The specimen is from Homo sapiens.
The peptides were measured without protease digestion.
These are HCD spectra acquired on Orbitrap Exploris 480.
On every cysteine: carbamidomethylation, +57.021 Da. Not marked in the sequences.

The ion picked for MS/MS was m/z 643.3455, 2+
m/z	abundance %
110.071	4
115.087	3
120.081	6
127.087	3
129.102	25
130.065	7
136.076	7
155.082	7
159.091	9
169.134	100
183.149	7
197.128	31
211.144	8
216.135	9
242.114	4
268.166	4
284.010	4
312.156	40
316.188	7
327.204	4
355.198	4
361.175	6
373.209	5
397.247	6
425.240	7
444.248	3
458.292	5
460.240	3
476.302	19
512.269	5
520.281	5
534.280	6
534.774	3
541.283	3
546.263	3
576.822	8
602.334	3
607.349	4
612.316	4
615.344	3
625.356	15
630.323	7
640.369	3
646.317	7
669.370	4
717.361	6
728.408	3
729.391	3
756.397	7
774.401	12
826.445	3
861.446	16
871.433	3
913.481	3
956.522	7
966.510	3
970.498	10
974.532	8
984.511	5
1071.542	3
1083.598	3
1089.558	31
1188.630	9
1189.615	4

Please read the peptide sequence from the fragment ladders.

Taking the precursor at m/z 643.3455 with its charge of 2+, we get a neutral mass of 1284.676 Da.

We read the y series from the C-terminus, starting from water plus a proton (19.018):
y 316.188: +297.170 = a gap, not read here
y 373.209: +57.021 = G
y 460.240: +87.031 = S
y 646.317: +186.077 = W
y 861.446: +215.129 = perhaps K + S (order unknown)
y 974.532: +113.086 = L/I
y 1089.558: +115.026 = D
y 1188.630: +99.072 = V
What remains between the final y ion and the whole peptide (MH+)? 97.05 = P

b series (read from the N-terminus; start 1.007, a proton):
b2 197.128: +196.121 = perhaps P + V (order unknown)
b3 312.156: +115.028 = D
b4 425.240: +113.084 = L/I
b5 512.269: +87.029 = S
b6 640.369: +128.100 = K
b7 826.445: +186.076 = W
b8 913.481: +87.036 = S
b9 970.498: +57.017 = G
Between the last b ion and the whole peptide (MH+ - H2O): 297.18 = a gap, not read here

So far the sequence reads PVDLSKWSG[297.170 Da], with masses in place of the unread parts. Mass does not tell L from I, so L stands for either.

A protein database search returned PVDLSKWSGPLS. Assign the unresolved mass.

297.170: PLS, 297.169 by calculation
Calculated mass 1284.671 Da; observed 1284.676 Da.

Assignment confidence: very strong
Fragment ions:
| m/z | ion |
|---|---|
| 316.188 | y3 |
| 373.209 | y4 |
| 460.240 | y5 |
| 646.317 | y6 |
| 861.446 | y8 |
| 974.532 | y9 |
| 1089.558 | y10 |
| 1188.630 | y11 |
| 197.128 | b2 |
| 312.156 | b3 |
| 425.240 | b4 |
| 512.269 | b5 |
| 640.369 | b6 |
| 826.445 | b7 |
| 913.481 | b8 |
| 970.498 | b9 |
| 534.280 | b10²⁺ |
| 355.198 | y4-H2O |
| 756.397 | y7-H2O |
| 956.522 | y9-H2O |
| 1071.542 | y10-H2O |
| 169.134 | a2 |
| 397.247 | a4 |
| 127.087 | internal GP-CO |
| 155.082 | internal GP |
| 183.149 | internal PL-CO |
| 211.144 | internal PL |
| 216.135 | internal SK |
| 242.114 | internal SGP |
| 268.166 | internal GPL |
| 444.248 | internal DLSK |
| 159.091 | imm W |